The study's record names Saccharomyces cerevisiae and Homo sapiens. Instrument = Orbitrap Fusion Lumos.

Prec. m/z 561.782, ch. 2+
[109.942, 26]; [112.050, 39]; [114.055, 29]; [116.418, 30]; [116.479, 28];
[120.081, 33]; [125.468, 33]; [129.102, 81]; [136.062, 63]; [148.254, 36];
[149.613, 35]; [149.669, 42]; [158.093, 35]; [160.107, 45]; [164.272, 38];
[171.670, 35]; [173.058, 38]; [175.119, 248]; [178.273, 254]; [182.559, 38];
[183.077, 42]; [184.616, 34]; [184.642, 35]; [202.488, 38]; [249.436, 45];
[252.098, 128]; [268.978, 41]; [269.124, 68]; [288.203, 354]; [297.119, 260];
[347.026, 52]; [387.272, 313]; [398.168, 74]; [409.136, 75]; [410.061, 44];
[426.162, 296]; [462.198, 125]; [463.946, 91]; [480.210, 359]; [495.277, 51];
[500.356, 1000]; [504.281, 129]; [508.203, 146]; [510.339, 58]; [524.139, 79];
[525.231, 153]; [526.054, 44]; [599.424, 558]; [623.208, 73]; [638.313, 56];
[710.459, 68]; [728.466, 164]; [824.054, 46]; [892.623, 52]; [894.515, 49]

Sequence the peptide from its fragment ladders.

Precursor: m/z 561.782; charge: 2+; neutral mass: 1121.549 Da.

y fragments, read from the C-terminus, starting with one water and one proton (19.018):
y1 175.119: +156.101 = R
y2 288.203: +113.084 = L/I
y3 387.272: +99.069 = V
y4 500.356: +113.084 = L/I
y5 599.424: +99.068 = V
y6 728.466: +129.042 = E
Subtracting the last y ion from MH+: 394.09 = a gap that this step does not resolve

The b ladder begins at 1.007 (a proton) and is read from the N-terminus:
b1 114.055: +113.048 = A with the terminal +42.01
b? 524.139: +410.084 = a gap that this step does not resolve
b? 623.208: +99.069 = V

From b 114.055, y 728.466 and the neutral mass: 281.04 = a gap that this step does not resolve

What the steps support is (+42.01)-A[281.04]EVLVLR; they leave the rest open. L is written for L/I.

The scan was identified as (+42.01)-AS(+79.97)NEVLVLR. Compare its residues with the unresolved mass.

S(+79.97)N accounts for the 281.04 gap (calc. 281.041).
The peptide's calculated mass is 1121.548 Da.

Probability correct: 99%
Matched peaks:
- y1, 175.119
- y2, 288.203
- y3, 387.272
- y4, 500.356
- y5, 599.424
- y6, 728.466
- b1, 114.055
- b4, 524.139
- b5, 623.208
- y1-NH3, 158.093
- y6-H2O, 710.459
- b2-H3PO4, 183.077
- b3-H3PO4, 297.119
- b4-H3PO4, 426.162
- b5-H3PO4, 525.231
- b6-H3PO4, 638.313